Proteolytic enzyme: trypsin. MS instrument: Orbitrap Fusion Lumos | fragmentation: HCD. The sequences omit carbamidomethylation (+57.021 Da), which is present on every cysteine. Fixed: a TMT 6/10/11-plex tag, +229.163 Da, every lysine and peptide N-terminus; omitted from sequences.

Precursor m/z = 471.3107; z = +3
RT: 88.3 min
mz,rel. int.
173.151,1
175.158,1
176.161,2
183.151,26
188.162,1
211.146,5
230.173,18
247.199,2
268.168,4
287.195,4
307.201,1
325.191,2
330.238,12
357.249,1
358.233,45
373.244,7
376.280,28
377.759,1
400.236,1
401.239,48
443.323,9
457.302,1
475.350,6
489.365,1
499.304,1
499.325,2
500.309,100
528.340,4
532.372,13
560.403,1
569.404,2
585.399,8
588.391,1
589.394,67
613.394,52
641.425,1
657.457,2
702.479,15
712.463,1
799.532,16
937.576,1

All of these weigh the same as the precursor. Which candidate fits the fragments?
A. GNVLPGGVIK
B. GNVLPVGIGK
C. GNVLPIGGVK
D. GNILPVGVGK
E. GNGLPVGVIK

C, GNVLPIGGVK.

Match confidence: 0.99
Fragment matches: 500.31 b3, 589.39 y4, 613.39 b4, 401.24 b2, 376.28 y1, 183.15 internal-LP-CO, 230.17 tag ion, 799.53 y6, 702.48 y5, 532.37 y3, 585.40 a4, 373.24 a2, 475.35 y2, 211.15 internal-LP, 268.17 internal-PIG, 287.20 b1, 325.19 internal-PIGG, 937.58 b8